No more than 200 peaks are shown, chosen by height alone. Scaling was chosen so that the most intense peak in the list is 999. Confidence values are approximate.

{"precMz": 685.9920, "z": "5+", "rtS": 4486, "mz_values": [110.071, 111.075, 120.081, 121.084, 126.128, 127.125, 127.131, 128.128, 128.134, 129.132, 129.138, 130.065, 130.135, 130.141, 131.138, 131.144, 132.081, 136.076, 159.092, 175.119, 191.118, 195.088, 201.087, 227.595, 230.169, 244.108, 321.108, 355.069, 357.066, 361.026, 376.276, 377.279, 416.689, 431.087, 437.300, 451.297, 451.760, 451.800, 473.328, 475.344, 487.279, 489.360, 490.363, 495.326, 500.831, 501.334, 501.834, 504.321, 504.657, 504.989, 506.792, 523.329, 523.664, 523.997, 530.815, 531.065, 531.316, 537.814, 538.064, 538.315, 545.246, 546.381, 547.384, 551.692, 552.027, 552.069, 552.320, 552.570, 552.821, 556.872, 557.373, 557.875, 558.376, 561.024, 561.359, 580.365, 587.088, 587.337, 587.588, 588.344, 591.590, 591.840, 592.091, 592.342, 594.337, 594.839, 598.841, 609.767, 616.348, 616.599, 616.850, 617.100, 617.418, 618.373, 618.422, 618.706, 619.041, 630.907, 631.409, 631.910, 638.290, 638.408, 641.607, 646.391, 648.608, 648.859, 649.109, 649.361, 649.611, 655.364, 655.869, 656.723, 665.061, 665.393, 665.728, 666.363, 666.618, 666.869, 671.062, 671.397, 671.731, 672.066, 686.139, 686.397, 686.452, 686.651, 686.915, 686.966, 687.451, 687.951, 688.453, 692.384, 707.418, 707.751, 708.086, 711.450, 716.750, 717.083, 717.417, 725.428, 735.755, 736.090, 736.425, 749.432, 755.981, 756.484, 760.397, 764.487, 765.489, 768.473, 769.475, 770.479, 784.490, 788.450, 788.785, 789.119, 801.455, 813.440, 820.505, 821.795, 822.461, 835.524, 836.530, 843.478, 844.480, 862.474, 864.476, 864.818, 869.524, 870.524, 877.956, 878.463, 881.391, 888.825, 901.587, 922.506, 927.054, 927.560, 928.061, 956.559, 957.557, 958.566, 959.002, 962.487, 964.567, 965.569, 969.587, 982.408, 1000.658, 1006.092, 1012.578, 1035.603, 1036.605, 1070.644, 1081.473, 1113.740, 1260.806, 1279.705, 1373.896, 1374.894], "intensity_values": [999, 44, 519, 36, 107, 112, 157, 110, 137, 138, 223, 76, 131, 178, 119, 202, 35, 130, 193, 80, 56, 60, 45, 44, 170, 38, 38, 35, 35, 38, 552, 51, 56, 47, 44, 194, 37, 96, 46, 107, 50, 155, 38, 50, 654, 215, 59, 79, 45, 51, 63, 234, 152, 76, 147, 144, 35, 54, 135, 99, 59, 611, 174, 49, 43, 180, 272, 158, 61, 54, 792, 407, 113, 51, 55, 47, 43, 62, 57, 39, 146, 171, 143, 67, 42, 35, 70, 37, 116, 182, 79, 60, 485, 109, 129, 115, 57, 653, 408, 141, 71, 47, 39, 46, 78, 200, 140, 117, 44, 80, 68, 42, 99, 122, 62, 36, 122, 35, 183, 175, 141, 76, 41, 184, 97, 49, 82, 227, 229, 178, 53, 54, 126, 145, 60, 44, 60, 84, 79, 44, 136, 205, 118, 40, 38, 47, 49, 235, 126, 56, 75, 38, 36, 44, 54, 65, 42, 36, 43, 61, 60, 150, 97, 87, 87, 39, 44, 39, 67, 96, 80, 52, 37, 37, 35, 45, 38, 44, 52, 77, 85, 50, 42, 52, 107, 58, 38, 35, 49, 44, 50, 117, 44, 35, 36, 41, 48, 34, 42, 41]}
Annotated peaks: y1 at 376.276 | y2 at 489.360 | y3 at 546.381 | y4 at 617.418 | y5 at 764.487 | y6 at 835.524 | y7 at 964.567 | y8 at 1035.603 | b5 at 901.587 | b5^2 at 451.297 | b6 at 1000.658 | b6^2 at 500.831 | b7 at 1113.740 | b7^2 at 557.373 | b8 at 1260.806 | b8^2 at 630.907 | b9 at 1373.896 | b10^2 at 755.981 | b10^3 at 504.321 | b11^2 at 784.490 | b11^3 at 523.329 | b12^3 at 561.024 | b14^2 at 927.054 | b14^3 at 618.373 | b16^2 at 1006.092 | b16^3 at 671.062 | b17^3 at 716.750 | b18^3 at 735.755 | b21^3 at 864.476 | HG internal at 195.088 | AE internal at 201.087 | GW internal at 244.108 | imm(H) at 110.071 | imm(F) at 120.081 | imm(W) at 159.092 | tag ion at 230.169 | tag reporter at 126.128 | tag reporter at 127.125 | tag reporter at 127.131 | tag reporter at 128.128 | tag reporter at 128.134 | tag reporter at 129.132 | tag reporter at 129.138 | tag reporter at 130.135 | tag reporter at 130.141 | tag reporter at 131.138 | tag reporter at 131.144 | imm(H) isotope at 111.075 | imm(F) isotope at 121.084 | y1 isotope at 377.279 | b5^2 isotope at 451.800 | y2 isotope at 490.363 | b6^2 isotope at 501.334 | b6^2 2nd isotope at 501.834 | b10^3 isotope at 504.657 | b10^3 2nd isotope at 504.989 | b11^3 isotope at 523.664 | b11^3 2nd isotope at 523.997 | y3 isotope at 547.384 | b7^2 isotope at 557.875 | b7^2 2nd isotope at 558.376 | b12^3 isotope at 561.359 | y4 isotope at 618.422 | b14^3 isotope at 618.706 | b14^3 2nd isotope at 619.041 | b8^2 isotope at 631.409 | b8^2 2nd isotope at 631.910 | b16^3 isotope at 671.397 | b16^3 2nd isotope at 671.731 | b16^3 3rd isotope at 672.066 | b17^3 isotope at 717.083 | b17^3 2nd isotope at 717.417 | b18^3 isotope at 736.090 | b18^3 2nd isotope at 736.425 | b10^2 isotope at 756.484 | y5 isotope at 765.489 | y6 isotope at 836.530 | b21^3 isotope at 864.818 | b14^2 isotope at 927.560 | b14^2 2nd isotope at 928.061 | y7 isotope at 965.569 | y8 isotope at 1036.605 | b9 isotope at 1374.894
Candidates, best first: {"(+229.16)-K(+229.16)ATAAVIFLHGLGDTGHGWAEAFAGIK(+229.16)": "very high"}
Modifications: a TMT 6/10/11-plex tag on the N-terminus, a TMT 6/10/11-plex tag on K1 and a TMT 6/10/11-plex tag on K27
Monoisotopic mass: 3424.9228 Da
Mass error: +0.2 ppm
Intensity explained: 60%
Bond coverage: 20 of 26
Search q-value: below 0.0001
Organism: Mus musculus
Order taken from the database: K1-A5, G13-D14, T15-G16

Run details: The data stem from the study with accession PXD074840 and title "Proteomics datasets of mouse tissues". Species sampled: Mus musculus. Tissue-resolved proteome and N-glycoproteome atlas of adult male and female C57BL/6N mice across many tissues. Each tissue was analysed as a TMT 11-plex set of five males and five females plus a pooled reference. The sample: strain: C57BL/6N; sex: male and female mixed in TMT set. The peptides result from digestion with trypsin. MS/MS on Orbitrap Exploris 240, fragmentation by HCD.